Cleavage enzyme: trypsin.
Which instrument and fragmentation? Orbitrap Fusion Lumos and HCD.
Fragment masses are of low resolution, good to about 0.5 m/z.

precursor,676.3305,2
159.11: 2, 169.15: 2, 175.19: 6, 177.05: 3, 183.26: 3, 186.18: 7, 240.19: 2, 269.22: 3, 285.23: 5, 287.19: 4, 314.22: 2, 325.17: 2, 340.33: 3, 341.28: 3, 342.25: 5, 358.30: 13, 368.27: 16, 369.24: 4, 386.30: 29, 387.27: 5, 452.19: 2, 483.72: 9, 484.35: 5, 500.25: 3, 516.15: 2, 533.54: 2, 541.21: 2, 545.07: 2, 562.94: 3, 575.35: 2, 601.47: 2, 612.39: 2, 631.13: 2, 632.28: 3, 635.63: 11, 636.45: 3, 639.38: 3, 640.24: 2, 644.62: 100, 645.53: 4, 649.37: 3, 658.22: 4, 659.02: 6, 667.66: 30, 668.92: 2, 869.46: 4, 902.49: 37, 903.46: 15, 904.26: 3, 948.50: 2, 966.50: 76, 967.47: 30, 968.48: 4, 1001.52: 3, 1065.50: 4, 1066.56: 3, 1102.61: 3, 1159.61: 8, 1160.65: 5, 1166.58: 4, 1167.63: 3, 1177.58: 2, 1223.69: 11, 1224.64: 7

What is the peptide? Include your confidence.
KGTVPTEM[+15.9949]STER, secure, 99%

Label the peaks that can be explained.
y(1) at 175.19, y(5) at 639.38, y(7) at 869.46, y(8) at 966.50, y(8) 2+ at 483.72, y(9) at 1065.50, y(10) at 1166.58, y(11) at 1223.69, y(11) 2+ at 612.39, b(2) at 186.18, b(4) at 386.30, b(11) at 1177.58, y(8)-H2O at 948.50, b(2)-NH3 at 169.15, b(3)-H2O at 269.22, b(4)-H2O at 368.27, b(11)-H2O at 1159.61, a(4) at 358.30, prec-H2O 2+ at 667.66, y(8) iso1 at 967.47, y(9) iso1 at 1066.56, y(10) iso1 at 1167.63, y(11) iso1 at 1224.64

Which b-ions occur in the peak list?
b2, b4 and b11.

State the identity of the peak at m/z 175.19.
m/z 175.19 represents y(1), namely the last residue (R), charge 1+.

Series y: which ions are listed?
y1, y5, y7, y8, y9, y10 and y11.